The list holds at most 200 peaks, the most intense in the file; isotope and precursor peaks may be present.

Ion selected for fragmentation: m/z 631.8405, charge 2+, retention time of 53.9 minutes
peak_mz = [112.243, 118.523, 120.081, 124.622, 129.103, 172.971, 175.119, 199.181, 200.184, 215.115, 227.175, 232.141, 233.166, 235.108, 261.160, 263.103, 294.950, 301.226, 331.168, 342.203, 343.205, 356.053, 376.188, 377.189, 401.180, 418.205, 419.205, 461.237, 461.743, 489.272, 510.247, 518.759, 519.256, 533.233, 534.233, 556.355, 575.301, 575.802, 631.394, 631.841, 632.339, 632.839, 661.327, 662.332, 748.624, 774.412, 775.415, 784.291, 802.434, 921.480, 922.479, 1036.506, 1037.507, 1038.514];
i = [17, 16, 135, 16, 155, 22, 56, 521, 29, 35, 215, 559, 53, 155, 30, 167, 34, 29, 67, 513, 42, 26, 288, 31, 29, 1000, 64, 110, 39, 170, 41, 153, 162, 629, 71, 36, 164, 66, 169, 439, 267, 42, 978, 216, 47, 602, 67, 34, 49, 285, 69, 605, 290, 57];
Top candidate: LLDFLKDGEGR, 0.99
Elemental formula: C56H91N15O18
Error: -0.2 ppm
Intensity explained: 92%
Cleavages seen: 9 of 10
Species: Homo sapiens
Residues whose order the peaks leave open: G8-E9
Ions assigned: 120.081 imm(F); 175.119 y1; 199.181 a2; 200.184 a2+i; 215.115 y2-NH3; 227.175 b2; 232.141 y2; 233.166 internal FL-CO; 235.108 internal DF-CO; 261.160 internal FL; 263.103 internal DF; 331.168 y6(2+); 342.203 b3; 343.205 b3+i; 376.188 internal LDF; 377.189 internal LDF+i; 401.180 y4-NH3; 418.205 y4; 419.205 y4+i; 489.272 b4; 510.247 y9-NH3(2+); 518.759 y9(2+); 519.256 y9(2+)+i; 533.233 y5; 534.233 y5+i; 575.301 y10(2+); 575.802 y10(2+)+i; 631.841 p(2+); 632.339 p(2+)+i; 632.839 p(2+)+2i; 661.327 y6; 662.332 y6+i; 774.412 y7; 775.415 y7+i; 921.480 y8; 922.479 y8+i; 1036.506 y9; 1037.507 y9+i; 1038.514 y9+2i

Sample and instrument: Organism: Homo sapiens. The peptide ions were fragmented by HCD.